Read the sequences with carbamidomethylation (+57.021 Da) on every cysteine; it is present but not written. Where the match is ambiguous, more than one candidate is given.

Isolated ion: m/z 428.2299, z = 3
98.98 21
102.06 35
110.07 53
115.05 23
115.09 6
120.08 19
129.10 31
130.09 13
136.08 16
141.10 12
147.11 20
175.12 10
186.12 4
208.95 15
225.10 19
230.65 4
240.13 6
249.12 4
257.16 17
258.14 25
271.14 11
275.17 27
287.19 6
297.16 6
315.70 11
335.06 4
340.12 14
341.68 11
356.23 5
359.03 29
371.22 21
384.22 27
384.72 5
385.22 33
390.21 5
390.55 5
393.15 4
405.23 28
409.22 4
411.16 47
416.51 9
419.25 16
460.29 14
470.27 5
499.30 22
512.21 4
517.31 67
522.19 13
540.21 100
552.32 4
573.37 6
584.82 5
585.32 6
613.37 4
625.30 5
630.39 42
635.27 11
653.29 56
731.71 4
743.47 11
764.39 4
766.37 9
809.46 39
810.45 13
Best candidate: HSDAELLK(gg)QK
Est. probability: 99%
Modifications: a diglycine remnant of ubiquitin on K8
Chemical formula: C54H91N17O19
Calculated mass: 1281.6677 Da
Explained intensity: 59%
Bond coverage: 8 of 9
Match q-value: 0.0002
Taxon: Mus musculus
Neutral mass: 1281.668 Da
Peak labels: b5 (540.21) | y3 (517.31) | b6 (653.29) | immonium H (110.07) | b4 (411.16) | y4 (630.39) | immonium E (102.06) | y1-H2O (129.10) | y2 (275.17) | y2-NH3 (258.14) | y3-H2O (499.30) | y1 (147.11) | b2 (225.10) | y2-H2O (257.16) | b3 (340.12) | b5-H2O (522.19) | y1-NH3 (130.09) | y4++ (315.70) | y5 (743.47) | b6-H2O (635.27) | b7 (766.37) | int(LK(gg)) (356.23) | a6 (625.30) | b4-H2O (393.15) | a5 (512.21) | y4-NH3 (613.37)

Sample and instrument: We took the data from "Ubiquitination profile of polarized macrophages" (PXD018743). Sample source (organism): Mus musculus. Sample conditions: material: macrophages; treatment: interleukin-4; extract: K-ε-GG ubiquitin remnant peptide enrichment. Protease used: trypsin. The spectra come from Q Exactive, and fragmentation was by HCD.